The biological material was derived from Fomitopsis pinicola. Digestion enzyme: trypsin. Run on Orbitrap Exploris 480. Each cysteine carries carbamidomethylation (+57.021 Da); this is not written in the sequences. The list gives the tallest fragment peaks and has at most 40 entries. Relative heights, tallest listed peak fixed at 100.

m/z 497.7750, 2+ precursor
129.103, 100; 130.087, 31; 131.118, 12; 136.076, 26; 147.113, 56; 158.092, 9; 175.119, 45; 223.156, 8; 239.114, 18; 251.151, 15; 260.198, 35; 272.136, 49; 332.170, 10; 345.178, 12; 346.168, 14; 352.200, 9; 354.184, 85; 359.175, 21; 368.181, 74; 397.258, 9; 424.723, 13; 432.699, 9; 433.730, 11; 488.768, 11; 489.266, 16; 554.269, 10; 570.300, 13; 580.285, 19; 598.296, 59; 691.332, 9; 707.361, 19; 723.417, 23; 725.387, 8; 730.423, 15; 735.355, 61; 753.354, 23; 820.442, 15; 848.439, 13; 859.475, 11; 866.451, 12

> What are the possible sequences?
RDPQTHLK (95%)

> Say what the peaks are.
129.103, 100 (y1-H2O); 130.087, 31 (y1-NH3); 131.118, 12 (?); 136.076, 26 (?); 147.113, 56 (y1); 158.092, 9 (?); 175.119, 45 (?); 223.156, 8 (internal HL-CO); 239.114, 18 (internal TH); 251.151, 15 (internal HL); 260.198, 35 (y2); 272.136, 49 (b2); 332.170, 10 (?); 345.178, 12 (?); 346.168, 14 (?); 352.200, 9 (internal THL); 354.184, 85 (?); 359.175, 21 (b6-H2O++); 368.181, 74 (b6++); 397.258, 9 (y3); 424.723, 13 (b7++); 432.699, 9 (?); 433.730, 11 (?); 488.768, 11 (p-H2O++); 489.266, 16 (p-NH3++); 554.269, 10 (?); 570.300, 13 (a5); 580.285, 19 (b5-H2O); 598.296, 59 (b5); 691.332, 9 (?); 707.361, 19 (a6); 723.417, 23 (y6); 725.387, 8 (?); 730.423, 15 (?); 735.355, 61 (b6); 753.354, 23 (?); 820.442, 15 (a7); 848.439, 13 (b7); 859.475, 11 (?); 866.451, 12 (?)

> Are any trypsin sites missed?
Yes: after R1 (1 in all).

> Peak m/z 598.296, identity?
It is b5 at m/z 598.296: the first 5 residues (RDPQT), charge 1+.

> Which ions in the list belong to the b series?
b2, b5, b6 and b7.